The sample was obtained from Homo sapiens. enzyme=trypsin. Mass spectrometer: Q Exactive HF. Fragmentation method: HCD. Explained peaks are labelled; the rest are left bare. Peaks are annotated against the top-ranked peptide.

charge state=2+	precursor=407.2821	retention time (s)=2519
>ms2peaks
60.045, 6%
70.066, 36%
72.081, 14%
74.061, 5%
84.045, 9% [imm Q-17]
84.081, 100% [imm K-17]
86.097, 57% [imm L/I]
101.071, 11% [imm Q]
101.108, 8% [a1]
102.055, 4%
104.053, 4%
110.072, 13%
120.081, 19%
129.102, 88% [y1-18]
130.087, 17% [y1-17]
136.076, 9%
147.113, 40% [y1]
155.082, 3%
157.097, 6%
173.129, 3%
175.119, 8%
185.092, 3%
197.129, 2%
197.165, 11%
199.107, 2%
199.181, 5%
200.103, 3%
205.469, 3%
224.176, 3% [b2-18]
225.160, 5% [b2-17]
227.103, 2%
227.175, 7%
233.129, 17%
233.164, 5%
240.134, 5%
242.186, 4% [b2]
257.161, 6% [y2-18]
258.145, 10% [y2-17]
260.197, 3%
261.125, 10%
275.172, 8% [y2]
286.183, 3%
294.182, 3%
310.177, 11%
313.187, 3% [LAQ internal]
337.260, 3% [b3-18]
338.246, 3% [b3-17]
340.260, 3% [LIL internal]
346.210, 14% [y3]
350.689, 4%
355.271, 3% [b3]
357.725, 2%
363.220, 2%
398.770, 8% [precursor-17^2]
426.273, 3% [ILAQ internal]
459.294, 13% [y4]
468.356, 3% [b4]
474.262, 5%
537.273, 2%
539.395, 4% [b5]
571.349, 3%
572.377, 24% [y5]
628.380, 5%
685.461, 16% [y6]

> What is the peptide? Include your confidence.
KLILAQK [high]

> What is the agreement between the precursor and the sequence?
The theoretical m/z is 407.2815, which gives an error of +1.6 ppm.